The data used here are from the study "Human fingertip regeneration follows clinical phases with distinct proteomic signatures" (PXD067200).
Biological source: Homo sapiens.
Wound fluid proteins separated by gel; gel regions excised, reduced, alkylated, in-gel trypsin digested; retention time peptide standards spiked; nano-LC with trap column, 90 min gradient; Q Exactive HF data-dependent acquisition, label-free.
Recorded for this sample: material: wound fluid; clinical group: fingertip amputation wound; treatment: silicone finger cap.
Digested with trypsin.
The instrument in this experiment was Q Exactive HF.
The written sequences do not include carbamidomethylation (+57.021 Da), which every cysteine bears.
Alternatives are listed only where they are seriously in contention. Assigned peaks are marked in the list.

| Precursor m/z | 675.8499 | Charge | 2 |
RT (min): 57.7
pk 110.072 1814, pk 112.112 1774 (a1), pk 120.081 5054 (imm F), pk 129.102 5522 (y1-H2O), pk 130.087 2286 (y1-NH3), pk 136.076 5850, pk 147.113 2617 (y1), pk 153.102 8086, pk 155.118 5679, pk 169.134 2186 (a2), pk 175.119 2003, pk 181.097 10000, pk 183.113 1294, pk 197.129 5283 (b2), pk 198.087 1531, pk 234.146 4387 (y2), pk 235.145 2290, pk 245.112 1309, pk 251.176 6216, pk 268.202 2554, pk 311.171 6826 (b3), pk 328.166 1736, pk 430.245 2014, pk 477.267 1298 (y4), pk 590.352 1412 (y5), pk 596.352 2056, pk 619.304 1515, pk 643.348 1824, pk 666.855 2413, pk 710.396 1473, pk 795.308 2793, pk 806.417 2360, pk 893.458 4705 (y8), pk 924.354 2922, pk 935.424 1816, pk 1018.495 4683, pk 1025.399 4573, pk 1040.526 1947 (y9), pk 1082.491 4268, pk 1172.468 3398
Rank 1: (+26)-IGNFSTDIKDSK
Certainty: low, 55%
Competing matches: none of these [low, 45%]